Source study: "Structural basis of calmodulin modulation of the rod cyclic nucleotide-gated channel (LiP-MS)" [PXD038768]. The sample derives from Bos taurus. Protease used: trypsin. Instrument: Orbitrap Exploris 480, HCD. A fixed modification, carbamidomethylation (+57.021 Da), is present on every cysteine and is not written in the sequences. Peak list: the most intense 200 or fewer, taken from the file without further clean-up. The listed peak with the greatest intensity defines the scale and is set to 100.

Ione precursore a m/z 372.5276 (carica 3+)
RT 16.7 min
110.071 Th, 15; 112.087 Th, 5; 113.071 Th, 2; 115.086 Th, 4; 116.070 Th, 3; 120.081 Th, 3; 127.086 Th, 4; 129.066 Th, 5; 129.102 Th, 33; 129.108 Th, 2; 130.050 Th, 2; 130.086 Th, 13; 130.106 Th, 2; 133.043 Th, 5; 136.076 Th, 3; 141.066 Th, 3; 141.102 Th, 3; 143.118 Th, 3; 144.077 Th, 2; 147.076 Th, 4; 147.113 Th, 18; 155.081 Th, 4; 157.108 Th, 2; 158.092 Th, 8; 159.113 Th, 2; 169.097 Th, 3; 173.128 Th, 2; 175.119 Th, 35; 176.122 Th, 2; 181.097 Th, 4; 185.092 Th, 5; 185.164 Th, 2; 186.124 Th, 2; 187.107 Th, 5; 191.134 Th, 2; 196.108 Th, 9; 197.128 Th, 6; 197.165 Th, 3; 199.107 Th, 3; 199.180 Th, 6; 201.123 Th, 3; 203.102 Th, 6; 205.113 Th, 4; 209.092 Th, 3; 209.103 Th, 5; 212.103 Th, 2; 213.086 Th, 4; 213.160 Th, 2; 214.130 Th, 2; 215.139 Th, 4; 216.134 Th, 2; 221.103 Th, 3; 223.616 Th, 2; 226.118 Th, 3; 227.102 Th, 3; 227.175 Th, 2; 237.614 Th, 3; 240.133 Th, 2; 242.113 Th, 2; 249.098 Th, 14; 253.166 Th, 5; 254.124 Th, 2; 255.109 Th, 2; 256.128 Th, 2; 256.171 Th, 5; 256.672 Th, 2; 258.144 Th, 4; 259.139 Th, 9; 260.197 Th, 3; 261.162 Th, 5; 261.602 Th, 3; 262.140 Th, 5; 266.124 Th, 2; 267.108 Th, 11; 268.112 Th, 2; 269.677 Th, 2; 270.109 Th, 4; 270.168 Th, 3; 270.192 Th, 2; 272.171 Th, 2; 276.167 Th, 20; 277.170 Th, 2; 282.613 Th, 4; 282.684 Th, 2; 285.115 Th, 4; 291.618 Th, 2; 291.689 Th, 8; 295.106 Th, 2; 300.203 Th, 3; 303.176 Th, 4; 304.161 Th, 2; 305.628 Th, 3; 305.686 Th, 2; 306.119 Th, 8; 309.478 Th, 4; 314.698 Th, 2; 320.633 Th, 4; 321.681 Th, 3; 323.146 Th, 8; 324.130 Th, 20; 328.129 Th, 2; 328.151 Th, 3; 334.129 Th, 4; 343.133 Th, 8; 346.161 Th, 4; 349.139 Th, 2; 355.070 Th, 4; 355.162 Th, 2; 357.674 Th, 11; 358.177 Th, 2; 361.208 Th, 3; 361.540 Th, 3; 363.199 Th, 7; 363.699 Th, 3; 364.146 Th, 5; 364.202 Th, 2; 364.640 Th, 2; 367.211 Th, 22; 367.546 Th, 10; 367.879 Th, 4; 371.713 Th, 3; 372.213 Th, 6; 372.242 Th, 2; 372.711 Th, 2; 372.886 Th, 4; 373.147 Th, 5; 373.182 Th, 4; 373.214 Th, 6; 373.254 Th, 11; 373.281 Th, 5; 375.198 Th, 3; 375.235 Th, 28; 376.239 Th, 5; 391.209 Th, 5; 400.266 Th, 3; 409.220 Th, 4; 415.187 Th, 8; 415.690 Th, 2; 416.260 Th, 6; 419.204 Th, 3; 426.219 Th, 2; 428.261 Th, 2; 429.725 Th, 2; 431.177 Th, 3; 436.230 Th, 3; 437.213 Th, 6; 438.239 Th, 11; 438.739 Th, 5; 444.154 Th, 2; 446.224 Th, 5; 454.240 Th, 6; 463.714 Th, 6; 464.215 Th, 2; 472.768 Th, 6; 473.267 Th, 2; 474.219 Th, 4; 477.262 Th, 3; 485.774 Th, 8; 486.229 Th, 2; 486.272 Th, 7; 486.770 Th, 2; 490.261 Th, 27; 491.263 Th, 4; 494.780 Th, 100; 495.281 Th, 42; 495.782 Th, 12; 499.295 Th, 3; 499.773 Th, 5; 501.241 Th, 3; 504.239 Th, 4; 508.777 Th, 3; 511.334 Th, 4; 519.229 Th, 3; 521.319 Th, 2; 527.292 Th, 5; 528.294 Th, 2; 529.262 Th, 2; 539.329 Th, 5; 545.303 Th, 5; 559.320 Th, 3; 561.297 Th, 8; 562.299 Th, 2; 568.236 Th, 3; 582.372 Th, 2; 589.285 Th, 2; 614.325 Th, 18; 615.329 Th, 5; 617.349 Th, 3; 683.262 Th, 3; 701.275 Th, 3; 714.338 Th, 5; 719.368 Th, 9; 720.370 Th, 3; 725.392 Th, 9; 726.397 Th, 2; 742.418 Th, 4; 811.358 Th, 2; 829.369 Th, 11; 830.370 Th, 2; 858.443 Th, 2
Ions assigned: 110.071 imm. H | 112.087 imm. R-NH3 | 157.108 y1-H2O | 158.092 y1-NH3 | 175.119 y1 | 176.122 y1 isotope | 209.103 b2 | 237.614 b5++ | 303.176 y2 | 321.681 y5++ | 328.151 b3-H2O | 346.161 b3 | 416.260 y3 | 446.224 a5 | 454.240 y8++ | 474.219 b5 | 527.292 y4-H2O | 528.294 y4-H2O isotope | 545.303 y4
Proposed peptide: AHHAGPELQR (prob. 90%)
Modifications: none | Elemental formula: C47H74N18O14 | Error: -2.0 ppm | Explained intensity: 11% | Protein's organism: Bos taurus | Precursor neutral mass: 1114.561 Da | Cleavage: one end was not made by the enzyme | Order not shown by the fragments: A1-H2, A4-G5